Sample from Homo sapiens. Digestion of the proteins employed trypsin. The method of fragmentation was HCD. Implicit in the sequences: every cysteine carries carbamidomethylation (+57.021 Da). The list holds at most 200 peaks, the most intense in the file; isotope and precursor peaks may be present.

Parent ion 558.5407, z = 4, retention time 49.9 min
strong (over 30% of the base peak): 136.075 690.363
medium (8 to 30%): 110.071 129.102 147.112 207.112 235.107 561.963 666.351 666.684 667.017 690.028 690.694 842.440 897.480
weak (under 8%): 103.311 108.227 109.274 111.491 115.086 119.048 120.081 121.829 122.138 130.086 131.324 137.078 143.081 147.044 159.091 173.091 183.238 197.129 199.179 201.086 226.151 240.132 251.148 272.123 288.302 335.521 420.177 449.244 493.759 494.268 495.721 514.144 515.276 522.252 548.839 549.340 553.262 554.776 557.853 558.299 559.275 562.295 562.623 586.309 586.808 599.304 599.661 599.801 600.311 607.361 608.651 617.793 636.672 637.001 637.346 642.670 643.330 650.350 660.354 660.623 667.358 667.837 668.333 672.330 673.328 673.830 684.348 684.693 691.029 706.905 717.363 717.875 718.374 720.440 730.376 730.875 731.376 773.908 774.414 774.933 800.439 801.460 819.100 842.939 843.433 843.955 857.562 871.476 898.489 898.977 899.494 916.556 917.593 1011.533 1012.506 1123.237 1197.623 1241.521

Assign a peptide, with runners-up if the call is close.
YAAELHLVHWNPKYNTFK, 0.99

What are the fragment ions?
110.071 immonium H | 115.086 internal AA-CO | 120.081 immonium F | 129.102 y1-H2O | 130.086 y1-NH3 | 136.075 immonium Y | 137.078 immonium Y isotope | 143.081 internal AA | 147.112 y1 | 159.091 immonium W | 173.091 internal AE-CO | 201.086 internal AE | 207.112 a2 | 235.107 b2 | 251.148 internal LH | 272.123 internal AAE | 449.244 b8 2+ | 561.963 y13 3+ | 562.295 y13 3+ isotope | 599.304 y9 2+ | 599.661 y14 3+ | 599.801 y9 2+ isotope | 642.670 y15 3+ | 666.351 y16 3+ | 666.684 y16 3+ isotope | 667.017 y16 3+ 2nd isotope | 667.837 b11 2+ | 668.333 b11 2+ isotope | 672.330 y5 | 673.328 y5 isotope | 690.028 y17 3+ | 690.363 y17 3+ isotope | 690.694 y17 3+ 2nd isotope | 691.029 y17 3+ 3rd isotope | 717.363 y11 2+ | 773.908 y12 2+ | 774.414 y12 2+ isotope | 800.439 y6 | 842.440 y13 2+ | 842.939 y13 2+ isotope | 843.433 y13 2+ 2nd isotope | 897.480 b8 | 898.489 b8 isotope | 898.977 y14 2+ | 899.494 b8 2nd isotope | 1011.533 y8